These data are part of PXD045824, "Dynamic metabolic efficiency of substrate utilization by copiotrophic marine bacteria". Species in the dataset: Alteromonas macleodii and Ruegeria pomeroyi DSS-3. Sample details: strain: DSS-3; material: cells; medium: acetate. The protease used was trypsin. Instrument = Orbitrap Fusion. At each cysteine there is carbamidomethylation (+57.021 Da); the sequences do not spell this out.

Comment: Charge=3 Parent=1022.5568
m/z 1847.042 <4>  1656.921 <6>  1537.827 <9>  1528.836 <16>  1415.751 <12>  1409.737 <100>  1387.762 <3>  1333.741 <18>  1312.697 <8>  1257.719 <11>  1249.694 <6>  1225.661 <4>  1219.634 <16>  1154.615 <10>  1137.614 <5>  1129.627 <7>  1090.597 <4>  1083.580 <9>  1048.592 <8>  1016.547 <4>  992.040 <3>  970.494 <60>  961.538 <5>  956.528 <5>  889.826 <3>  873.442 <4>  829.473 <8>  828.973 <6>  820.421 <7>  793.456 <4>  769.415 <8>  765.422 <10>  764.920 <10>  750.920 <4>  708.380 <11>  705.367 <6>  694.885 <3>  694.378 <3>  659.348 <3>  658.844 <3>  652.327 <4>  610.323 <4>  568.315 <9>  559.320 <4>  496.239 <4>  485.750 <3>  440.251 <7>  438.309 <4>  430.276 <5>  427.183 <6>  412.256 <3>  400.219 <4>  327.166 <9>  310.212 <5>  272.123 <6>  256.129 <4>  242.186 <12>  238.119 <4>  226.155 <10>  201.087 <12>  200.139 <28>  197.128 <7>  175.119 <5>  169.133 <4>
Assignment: AEAKPAPKPEAEPVLKPSAALPGQEELAAR 99%
Modifications: none; Molecular formula: C136H225N37O43; Protein: NADH:ubiquinone oxidoreductase 41 kD complex I subunit (nuoE, Q5LPR9); Protein's organism: Ruegeria pomeroyi; Observed mass: 3064.649 Da
Peak assignments: {"y(1)": 175.119, "y(4)": 430.276, "y(5)": 559.320, "y(8)": 873.442, "y(9)": 970.494, "y(9)²⁺": 485.750, "y(10)": 1083.580, "y(11)": 1154.615, "y(12)": 1225.661, "y(13)": 1312.697, "y(14)": 1409.737, "y(14)²⁺": 705.367, "y(15)": 1537.827, "y(15)²⁺": 769.415, "y(18)": 1847.042, "y(24)²⁺": 1249.694, "y(26)²⁺": 1333.741, "b(2)": 201.087, "b(3)": 272.123, "b(4)": 400.219, "b(6)": 568.315, "b(8)": 793.456, "b(11)": 1090.597, "b(12)": 1219.634, "b(12)²⁺": 610.323, "b(13)²⁺": 658.844, "b(14)": 1415.751, "b(14)²⁺": 708.380, "b(15)": 1528.836, "b(15)²⁺": 764.920, "b(16)": 1656.921, "b(16)²⁺": 828.973, "b(19)²⁺": 956.528, "b(20)²⁺": 992.040, "b(21)²⁺": 1048.592, "a(14)": 1387.762, "p-H2O³⁺": 1016.547, "int(PV-CO)": 169.133, "int(PV)": 197.128, "int(AK)": 200.139, "int(KP)": 226.155, "int(PSA-H2O)": 238.119, "int(LK)": 242.186, "int(PSA)": 256.129, "int(PVL)": 310.212, "int(PSAA)": 327.166, "int(PEAE)": 427.183, "int(PVLK)": 438.309, "int(PSAAL)": 440.251, "int(PKPEAE)": 652.327, "b(13)²⁺ isotope": 659.348, "b(15)²⁺ isotope": 765.422, "b(16)²⁺ isotope": 829.473}